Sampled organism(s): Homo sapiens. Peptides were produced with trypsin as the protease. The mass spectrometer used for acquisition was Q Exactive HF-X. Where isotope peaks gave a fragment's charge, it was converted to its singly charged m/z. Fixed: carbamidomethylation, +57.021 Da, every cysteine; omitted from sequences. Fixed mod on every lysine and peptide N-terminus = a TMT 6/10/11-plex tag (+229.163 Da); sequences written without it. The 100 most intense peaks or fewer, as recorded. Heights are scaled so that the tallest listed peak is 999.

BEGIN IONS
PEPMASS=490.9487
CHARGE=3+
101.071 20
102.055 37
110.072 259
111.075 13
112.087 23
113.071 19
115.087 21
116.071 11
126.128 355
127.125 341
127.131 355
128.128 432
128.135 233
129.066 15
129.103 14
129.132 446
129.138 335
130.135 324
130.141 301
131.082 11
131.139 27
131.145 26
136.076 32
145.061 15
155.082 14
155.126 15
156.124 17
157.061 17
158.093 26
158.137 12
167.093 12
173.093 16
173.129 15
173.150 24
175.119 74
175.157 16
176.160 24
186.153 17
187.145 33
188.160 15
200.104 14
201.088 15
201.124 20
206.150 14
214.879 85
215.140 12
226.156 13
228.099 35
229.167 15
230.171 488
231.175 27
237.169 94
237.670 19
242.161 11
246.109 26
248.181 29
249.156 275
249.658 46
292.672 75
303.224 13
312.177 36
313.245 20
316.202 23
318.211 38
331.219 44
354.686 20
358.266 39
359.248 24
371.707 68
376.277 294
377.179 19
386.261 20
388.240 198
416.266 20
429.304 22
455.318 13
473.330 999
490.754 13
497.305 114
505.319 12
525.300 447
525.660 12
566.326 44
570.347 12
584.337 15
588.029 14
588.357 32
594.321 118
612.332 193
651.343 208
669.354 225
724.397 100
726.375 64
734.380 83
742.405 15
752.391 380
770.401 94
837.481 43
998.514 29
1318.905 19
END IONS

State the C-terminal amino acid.
That is lysine (K).

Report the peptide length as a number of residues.
Peptide length = 10 residues.

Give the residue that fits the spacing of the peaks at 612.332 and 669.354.
Peak-to-peak difference 57.022; matches glycine (G), residue mass 57.021.

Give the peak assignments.
y1 376.277
y2 473.330
y2^2+ 237.169
y3 588.357
b1 331.219
b2 388.240
b3 525.300
b4 612.332
b5 669.354
b6 770.401
b8 998.514
y1-H2O 358.266
y1-NH3 359.248
y2-H2O 455.318
y3-H2O 570.347
b4-H2O 594.321
b5-H2O 651.343
b6-H2O 752.391
a1 303.224
a3 497.305
a4 584.337
a6 742.405
internal SG 145.061
internal TL-CO 187.145
internal TL 215.140
internal SGT-H2O 228.099
internal SGT 246.109
immonium H 110.072
cleaved tag 230.171
tag reporter 126.128
tag reporter 127.125
tag reporter 127.131
tag reporter 128.128
tag reporter 128.135
tag reporter 129.132
tag reporter 129.138
tag reporter 130.135
tag reporter 130.141
tag reporter 131.139
tag reporter 131.145
immonium H iso1 111.075
cleaved tag iso1 231.175
y2^2+ iso1 237.670

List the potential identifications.
TGHSGTLDPK (99%)

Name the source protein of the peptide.
H/ACA ribonucleoprotein complex subunit DKC1 (DKC1, O60832), residues 118 to 127.

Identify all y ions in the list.
y1, y2 and y3.

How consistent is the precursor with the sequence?
Taking 490.9487 as the calculated m/z, the error equals -0.1 ppm.

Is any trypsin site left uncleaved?
Zero missed sites.